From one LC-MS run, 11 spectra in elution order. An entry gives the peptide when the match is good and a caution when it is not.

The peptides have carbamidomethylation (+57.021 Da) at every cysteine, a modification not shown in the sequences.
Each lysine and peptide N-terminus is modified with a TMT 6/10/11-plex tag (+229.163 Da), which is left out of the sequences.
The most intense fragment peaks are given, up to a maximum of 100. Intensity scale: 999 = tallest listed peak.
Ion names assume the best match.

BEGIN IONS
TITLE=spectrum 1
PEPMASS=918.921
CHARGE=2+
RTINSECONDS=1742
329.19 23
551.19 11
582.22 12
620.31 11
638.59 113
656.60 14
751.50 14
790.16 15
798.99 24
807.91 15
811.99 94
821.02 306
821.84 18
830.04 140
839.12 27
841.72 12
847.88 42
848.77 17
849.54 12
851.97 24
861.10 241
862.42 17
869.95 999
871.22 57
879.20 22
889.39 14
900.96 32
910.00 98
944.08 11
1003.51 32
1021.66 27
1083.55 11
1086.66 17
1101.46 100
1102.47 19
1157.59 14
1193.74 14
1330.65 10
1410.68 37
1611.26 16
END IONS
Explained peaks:
| m/z | ion |
|---|---|
| 329.19 | y3 |
| 1101.46 | y10 |
| 1157.59 | b8 |
| 582.22 | y6-H3PO4 |
| 1003.51 | y10-H3PO4 |
| 638.59 | b4-H3PO4 |
| 1410.68 | b11-H3PO4 |
| 869.95 | prec-H3PO4++ |
| 910.00 | prec-H2O++ |
| 1102.47 | y10 isotope |
Peptide matches:
  THTS(+79.97)PPRAPSS(+79.97)PGR (more likely than not)
  THTS(+79.97)PPRAPS(+79.97)SPGR (less likely)
  T(+79.97)HTSPPRAPSS(+79.97)PGR (less likely)

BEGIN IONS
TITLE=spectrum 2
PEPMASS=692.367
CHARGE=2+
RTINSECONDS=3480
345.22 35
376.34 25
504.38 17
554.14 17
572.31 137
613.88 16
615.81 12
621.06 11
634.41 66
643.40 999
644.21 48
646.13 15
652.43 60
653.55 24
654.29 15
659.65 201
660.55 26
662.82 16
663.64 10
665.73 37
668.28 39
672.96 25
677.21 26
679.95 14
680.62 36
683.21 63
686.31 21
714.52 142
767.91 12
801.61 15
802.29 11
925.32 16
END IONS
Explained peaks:
| m/z | ion |
|---|---|
| 376.34 | y1 |
| 714.52 | y4 |
| 345.22 | b1 |
| 572.31 | b4-H3PO4 |
| 652.43 | b4-H2O |
| 643.40 | prec-H3PO4++ |
| 653.55 | b4-H2O isotope |
Peptide matches:
  DS(+79.97)ASPIQK (more likely than not)
  DSAS(+79.97)PIQK (less likely)

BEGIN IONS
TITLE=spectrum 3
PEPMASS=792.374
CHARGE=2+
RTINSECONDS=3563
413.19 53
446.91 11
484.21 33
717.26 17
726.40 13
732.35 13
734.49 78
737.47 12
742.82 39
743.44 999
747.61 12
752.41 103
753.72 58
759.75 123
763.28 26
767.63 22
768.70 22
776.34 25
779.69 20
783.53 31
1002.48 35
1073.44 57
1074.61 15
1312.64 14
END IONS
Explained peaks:
| m/z | ion |
|---|---|
| 776.34 | y8 |
| 1002.48 | y10 |
| 1073.44 | y11 |
| 1312.64 | b12 |
| 413.19 | b3-H3PO4 |
| 484.21 | b4-H3PO4 |
| 743.44 | prec-H3PO4++ |
| 783.53 | prec-H2O++ |
| 1074.61 | y11 isotope |
Peptide matches:
  GGS(+79.97)APEGAAYAAPR (highly likely)

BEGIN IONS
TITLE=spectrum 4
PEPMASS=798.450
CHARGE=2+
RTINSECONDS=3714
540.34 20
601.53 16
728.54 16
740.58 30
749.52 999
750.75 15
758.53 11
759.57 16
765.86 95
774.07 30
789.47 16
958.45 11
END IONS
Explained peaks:
| m/z | ion |
|---|---|
| 540.34 | b3-H3PO4 |
| 749.52 | prec-H3PO4++ |
Peptide matches:
  QLS(+79.97)KPLSER (highly likely)

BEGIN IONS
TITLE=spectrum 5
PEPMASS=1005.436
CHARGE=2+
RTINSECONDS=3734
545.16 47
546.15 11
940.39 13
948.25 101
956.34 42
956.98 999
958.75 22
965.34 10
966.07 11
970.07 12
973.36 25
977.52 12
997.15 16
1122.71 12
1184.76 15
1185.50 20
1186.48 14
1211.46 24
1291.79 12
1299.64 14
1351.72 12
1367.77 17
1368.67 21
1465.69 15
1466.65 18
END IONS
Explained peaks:
| m/z | ion |
|---|---|
| 1211.46 | y11 |
| 545.16 | b3 |
| 546.15 | b3 isotope |
Peptide matches:
  AEDSS(+79.97)EGHEEEVLGGR (about even)
  AEDS(+79.97)SEGHEEEVLGGR (less likely)

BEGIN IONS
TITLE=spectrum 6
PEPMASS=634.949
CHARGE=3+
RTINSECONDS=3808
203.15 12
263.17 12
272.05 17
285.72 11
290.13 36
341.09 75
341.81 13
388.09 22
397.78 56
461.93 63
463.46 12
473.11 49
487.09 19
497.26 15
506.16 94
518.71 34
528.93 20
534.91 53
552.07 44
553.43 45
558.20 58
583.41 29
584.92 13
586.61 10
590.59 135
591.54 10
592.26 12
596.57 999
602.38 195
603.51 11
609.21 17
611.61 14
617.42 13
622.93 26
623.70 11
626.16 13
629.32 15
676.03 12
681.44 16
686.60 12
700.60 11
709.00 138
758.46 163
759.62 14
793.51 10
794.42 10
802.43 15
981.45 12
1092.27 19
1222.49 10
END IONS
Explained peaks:
| m/z | ion |
|---|---|
| 388.09 | y3 |
| 553.43 | b2 |
| 341.09 | b3++ |
| 397.78 | b4++ |
| 461.93 | b5++ |
| 518.71 | b6++ |
| 583.41 | b7++ |
| 709.00 | b9++ |
| 473.11 | b9+++ |
| 758.46 | b10++ |
| 590.59 | b12+++ |
| 290.13 | y3-H3PO4 |
| 558.20 | b12-H3PO4+++ |
| 506.16 | b10+++ or y9-H3PO4++ |
| 602.38 | prec-H3PO4+++ |
Peptide matches:
  WHQLQNENHVSS(+79.97)D (more likely than not)
  WHQLQNENHVS(+79.97)SD (less likely)

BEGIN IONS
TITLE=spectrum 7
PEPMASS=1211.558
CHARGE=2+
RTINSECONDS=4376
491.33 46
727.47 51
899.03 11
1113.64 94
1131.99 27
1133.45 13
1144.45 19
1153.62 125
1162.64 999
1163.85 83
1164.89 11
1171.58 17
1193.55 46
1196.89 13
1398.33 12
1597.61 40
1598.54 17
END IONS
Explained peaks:
| m/z | ion |
|---|---|
| 491.33 | y5 |
| 1597.61 | y15 |
| 727.47 | b3-H3PO4 |
| 1113.64 | b7-H3PO4 |
| 1162.64 | prec-H3PO4++ |
| 1598.54 | y15 isotope |
Peptide matches:
  AKS(+79.97)PSSDSWTCADASTGR (about even)

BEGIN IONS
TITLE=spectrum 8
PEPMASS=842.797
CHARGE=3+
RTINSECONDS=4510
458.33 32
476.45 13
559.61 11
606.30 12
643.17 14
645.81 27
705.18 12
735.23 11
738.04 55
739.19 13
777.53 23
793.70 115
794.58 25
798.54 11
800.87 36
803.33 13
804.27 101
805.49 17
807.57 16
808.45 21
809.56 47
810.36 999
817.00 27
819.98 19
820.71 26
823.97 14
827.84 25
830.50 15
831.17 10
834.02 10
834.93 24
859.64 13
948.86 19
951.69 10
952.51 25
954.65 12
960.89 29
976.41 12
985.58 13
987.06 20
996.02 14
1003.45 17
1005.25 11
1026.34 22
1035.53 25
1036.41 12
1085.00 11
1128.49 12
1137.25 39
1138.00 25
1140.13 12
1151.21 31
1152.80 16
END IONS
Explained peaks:
| m/z | ion |
|---|---|
| 738.04 | y9++ |
| 458.33 | b2 |
| 809.56 | b5 |
| 1026.34 | y14-H2O++ |
| 810.36 | prec-H3PO4+++ |
Peptide matches:
  LDS(+79.97)PSRSPSKVEVTEK (more likely than not)
  LDSPSRS(+79.97)PSKVEVTEK (less likely)
  LDSPS(+79.97)RSPSKVEVTEK (less likely)

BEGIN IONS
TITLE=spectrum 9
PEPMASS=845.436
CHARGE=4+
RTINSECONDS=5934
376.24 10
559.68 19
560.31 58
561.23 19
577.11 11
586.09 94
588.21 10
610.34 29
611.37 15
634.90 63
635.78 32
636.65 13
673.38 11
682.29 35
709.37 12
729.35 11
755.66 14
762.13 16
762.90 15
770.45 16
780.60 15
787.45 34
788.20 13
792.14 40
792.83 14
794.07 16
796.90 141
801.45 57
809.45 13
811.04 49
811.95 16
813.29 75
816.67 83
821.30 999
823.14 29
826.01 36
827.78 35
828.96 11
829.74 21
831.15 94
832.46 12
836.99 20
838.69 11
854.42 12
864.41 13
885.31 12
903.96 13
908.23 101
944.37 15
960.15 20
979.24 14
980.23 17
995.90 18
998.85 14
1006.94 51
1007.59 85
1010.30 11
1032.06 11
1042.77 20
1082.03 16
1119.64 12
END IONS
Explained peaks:
| m/z | ion |
|---|---|
| 560.31 | y3 |
| 816.67 | y19+++ |
| 610.34 | b7++ |
| 682.29 | b9++ |
| 831.15 | b12++ |
| 586.09 | y7-H3PO4++ |
| 811.04 | y11-H3PO4++ |
| 1006.94 | b16-H3PO4++ |
| 908.23 | b20-H3PO4+++ |
| 821.30 | prec-H3PO4++++ |
| 561.23 | y3 isotope |
Peptide matches:
  DKTESVTSGPLSPEGS(+79.97)PSKS(+79.97)PSK (more likely than not)
  DKTESVTSGPLS(+79.97)PEGSPSKS(+79.97)PSK (less likely)
  DKTESVTSGPLSPEGS(+79.97)PS(+79.97)KSPSK (less likely)

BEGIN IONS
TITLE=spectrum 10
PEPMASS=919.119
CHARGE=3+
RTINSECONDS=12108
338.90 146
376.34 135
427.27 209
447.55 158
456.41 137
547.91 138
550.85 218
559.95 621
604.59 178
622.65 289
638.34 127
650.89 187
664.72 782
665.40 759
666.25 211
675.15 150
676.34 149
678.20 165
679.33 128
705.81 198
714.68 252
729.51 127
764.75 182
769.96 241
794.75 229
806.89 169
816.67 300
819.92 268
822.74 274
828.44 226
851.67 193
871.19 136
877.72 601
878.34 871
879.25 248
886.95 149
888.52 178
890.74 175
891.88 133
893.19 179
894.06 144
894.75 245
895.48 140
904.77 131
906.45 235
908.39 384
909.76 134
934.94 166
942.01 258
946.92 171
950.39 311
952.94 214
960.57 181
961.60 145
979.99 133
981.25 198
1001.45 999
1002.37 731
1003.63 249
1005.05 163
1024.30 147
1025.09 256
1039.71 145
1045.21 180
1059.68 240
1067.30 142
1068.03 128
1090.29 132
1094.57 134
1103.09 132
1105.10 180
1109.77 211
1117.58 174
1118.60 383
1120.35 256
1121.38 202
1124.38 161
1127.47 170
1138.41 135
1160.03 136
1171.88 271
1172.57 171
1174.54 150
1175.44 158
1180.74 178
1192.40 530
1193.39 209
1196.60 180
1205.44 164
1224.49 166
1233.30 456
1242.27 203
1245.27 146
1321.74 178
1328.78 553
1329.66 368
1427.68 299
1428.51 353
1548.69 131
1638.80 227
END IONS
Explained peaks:
| m/z | ion |
|---|---|
| 376.34 | y1 |
| 950.39 | y6 |
| 1118.60 | y8 |
| 559.95 | y8++ |
| 1328.78 | y10 |
| 878.34 | y14++ |
| 1001.45 | b6 |
| 1427.68 | b10 |
| 1025.09 | b16++ |
| 427.27 | b2-H3PO4 |
| 664.72 | y10++ or b9++ |
| 714.68 | y11++ or b10++ |
| 1002.37 | b6 isotope |
| 1329.66 | y10 isotope |
Peptide matches:
  QS(+79.97)SFEIPDDVPLPAGWEMAK (about even)
  QSS(+79.97)FEIPDDVPLPAGWEMAK (about even)

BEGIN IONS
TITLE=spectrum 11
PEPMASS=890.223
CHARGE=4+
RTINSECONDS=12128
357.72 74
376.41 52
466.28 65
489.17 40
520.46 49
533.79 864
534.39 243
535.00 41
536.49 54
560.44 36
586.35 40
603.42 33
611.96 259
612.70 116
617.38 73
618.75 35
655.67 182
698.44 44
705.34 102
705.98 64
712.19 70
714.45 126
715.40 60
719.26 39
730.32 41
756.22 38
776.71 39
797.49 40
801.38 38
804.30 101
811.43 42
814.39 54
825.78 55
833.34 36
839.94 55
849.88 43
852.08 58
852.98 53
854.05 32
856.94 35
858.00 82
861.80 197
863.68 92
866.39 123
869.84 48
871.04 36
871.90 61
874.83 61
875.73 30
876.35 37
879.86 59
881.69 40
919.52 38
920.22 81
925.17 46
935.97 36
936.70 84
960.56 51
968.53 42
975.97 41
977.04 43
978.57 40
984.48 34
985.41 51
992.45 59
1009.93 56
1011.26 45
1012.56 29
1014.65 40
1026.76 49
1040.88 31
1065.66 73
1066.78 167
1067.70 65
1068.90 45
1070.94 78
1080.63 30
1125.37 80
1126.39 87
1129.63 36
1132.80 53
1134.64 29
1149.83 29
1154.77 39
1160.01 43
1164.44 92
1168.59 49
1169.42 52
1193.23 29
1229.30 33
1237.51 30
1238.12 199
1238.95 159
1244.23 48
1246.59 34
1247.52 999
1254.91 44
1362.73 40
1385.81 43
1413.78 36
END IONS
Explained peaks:
| m/z | ion |
|---|---|
| 376.41 | y1 |
| 520.46 | y3 |
| 617.38 | y4 |
| 714.45 | y5 |
| 533.79 | y9++ |
| 611.96 | y10++ |
| 655.67 | y11++ |
| 984.48 | b6 |
| 1125.37 | b19++ |
| 797.49 | y6-H2O |
| 705.34 | y12++ or b12-H3PO4++ |
| 1066.78 | y9 or b18-H2O++ |
| 1238.12 | b21-NH3++ or b21-H2O++ |
| 715.40 | y5 isotope |
Peptide matches:
  T(+79.97)PESFLGPNAALVDLDSLVSRPGPTPPGSK (about even)
  TPES(+79.97)FLGPNAALVDLDSLVSRPGPTPPGSK (less likely)
  TPESFLGPNAALVDLDS(+79.97)LVSRPGPTPPGSK (less likely)

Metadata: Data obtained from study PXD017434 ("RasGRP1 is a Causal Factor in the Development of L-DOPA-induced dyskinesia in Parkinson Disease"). Material from Mus musculus was analysed. Conditions of this sample: material: striatum; treatment: L-DOPA; extract: phosphopeptide enrichment (Fe-NTA). The proteins had been digested by trypsin. The spectra come from Orbitrap Fusion, and fragmentation was by CID. The fragment scans are low resolution (about ±0.5 m/z).